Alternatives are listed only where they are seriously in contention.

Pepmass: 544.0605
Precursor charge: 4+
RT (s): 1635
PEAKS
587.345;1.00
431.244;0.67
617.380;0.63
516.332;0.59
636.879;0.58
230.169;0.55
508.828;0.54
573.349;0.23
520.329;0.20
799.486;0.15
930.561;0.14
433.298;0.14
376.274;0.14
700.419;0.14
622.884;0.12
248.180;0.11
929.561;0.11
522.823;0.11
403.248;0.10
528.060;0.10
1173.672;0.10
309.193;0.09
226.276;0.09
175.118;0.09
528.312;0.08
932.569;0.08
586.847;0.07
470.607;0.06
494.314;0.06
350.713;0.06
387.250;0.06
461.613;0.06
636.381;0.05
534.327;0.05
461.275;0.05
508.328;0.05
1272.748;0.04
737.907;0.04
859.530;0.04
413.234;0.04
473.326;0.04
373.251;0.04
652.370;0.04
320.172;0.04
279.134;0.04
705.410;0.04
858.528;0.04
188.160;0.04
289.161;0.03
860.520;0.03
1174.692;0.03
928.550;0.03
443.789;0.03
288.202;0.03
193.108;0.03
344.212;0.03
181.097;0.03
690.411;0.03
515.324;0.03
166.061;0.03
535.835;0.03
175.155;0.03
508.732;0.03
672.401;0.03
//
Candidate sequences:
- (+229.16)-K(+229.16)GEITGEVHM(+15.99)PSGK(+229.16) - 99%
Formula: C86[13C]12H164N21[15N]3O28S; Precursor mass error: -2.4 ppm; Explained intensity: 49%; Cleavages seen: 11 of 13; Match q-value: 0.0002; Protein match: Filamin-B (FLNB, O75369); Residues: 1757-1770; Precursor neutral mass: 2172.213 Da; Order not fixed by the main ion series: K1-E3
Fragment ions: 587.345 b7^2+, 617.380 y4, 636.879 b8^2+, 230.169 cleaved tag, 520.329 y3, 433.298 y2, 376.274 y1, 700.419 y5-CH4SO, 522.823 b6^2+, 528.060 parent-CH4SO^4+, 1173.672 b7, 309.193 y4^2+, 528.312 parent-CH4SO^4+ 13C, 470.607 b9^3+, 494.314 b5^2+, 387.250 b3^2+, 1272.748 b8, 705.410 b9^2+, 443.789 b4^2+

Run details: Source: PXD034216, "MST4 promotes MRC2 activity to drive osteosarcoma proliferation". This sample is of Homo sapiens origin. Sample conditions: strain: SaOS-2; material: osteosarcoma cells; tmt mix: MST4 overexpression and empty vector control, three replicates each. The proteins were cleaved with trypsin. Instrument: Orbitrap Fusion, HCD.